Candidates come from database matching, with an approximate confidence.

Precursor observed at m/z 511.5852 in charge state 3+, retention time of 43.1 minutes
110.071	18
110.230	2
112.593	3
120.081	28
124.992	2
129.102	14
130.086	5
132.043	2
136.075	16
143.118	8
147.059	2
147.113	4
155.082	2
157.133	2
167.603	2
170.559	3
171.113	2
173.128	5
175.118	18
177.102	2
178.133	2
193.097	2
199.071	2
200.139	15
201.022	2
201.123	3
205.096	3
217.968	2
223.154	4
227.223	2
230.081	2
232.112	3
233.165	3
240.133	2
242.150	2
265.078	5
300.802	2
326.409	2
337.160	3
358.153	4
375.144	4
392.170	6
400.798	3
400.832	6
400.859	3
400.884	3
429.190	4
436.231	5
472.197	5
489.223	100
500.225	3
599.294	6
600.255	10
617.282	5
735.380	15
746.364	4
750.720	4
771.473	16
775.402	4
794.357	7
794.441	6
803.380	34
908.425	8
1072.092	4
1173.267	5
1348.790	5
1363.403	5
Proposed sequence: YGHAAVFGLQPGC(+57.02)R
Certainty: 0.99
Modified residues: carbamidomethylation on C13 | Chemical formula: C68H101N21O18S | Calculated mass: 1531.7354 Da | Explained intensity: 60% | Observed mass: 1531.734 Da | Order taken from the database: Y1-H3, G12-C13
Interpreted peaks:
489.223 → y4
803.380 → b8
120.081 → imm(F)
110.071 → imm(H)
175.118 → y1
136.075 → imm(Y)
600.255 → y5-NH3
143.118 → internal AV-CO
599.294 → b6
392.170 → y3
472.197 → y4-NH3
617.282 → y5
746.364 → b7
375.144 → y3-NH3
429.190 → b4
358.153 → b3
500.225 → b5
337.160 → internal GHAA
205.096 → internal FG
171.113 → internal AV
193.097 → a2
242.150 → internal LQ
155.082 → internal PG
177.102 → internal FG-CO

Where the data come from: Organism: Schistosoma mansoni. Recorded for this sample: material: esophageal fragment of adult worm; time: adult, 45 days after mouse infection. Protease: trypsin. The peptides were measured on Q Exactive HF.